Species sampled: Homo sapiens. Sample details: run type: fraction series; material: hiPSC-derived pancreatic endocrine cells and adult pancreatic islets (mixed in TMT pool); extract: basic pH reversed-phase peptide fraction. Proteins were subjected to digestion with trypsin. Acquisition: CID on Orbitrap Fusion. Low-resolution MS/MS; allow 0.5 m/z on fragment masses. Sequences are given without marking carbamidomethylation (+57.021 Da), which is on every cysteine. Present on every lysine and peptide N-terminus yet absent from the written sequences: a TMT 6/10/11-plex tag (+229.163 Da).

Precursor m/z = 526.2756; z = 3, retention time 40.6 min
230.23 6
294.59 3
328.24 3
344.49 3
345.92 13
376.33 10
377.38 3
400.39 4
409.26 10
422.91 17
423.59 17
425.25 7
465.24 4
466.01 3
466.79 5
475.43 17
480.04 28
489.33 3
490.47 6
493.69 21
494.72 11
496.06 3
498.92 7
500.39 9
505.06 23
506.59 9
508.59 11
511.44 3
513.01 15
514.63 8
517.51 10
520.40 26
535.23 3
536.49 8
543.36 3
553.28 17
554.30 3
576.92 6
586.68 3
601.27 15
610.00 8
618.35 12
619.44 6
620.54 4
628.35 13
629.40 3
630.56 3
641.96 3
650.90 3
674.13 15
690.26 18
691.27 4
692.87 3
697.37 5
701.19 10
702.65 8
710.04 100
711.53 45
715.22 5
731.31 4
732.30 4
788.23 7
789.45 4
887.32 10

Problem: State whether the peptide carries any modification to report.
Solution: No, nothing to report.

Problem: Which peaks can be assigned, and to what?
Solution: 520.40: prec-H2O³⁺ | 690.26: y5 | 475.43: y7²⁺ | 553.28: y4 | 513.01: b7²⁺ | 345.92: y5²⁺ | 628.35: b4 | 887.32: b6 | 788.23: b5 | 425.25: y3 | 576.92: b8²⁺ | 691.27: y5 iso1 | 400.39: b2 | 629.40: b4 iso1 | 535.23: y4-H2O | 554.30: y4 iso1

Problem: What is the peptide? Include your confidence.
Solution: {"GILDCVHQSYR": "confident"}

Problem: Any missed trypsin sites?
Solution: Missed sites: 0.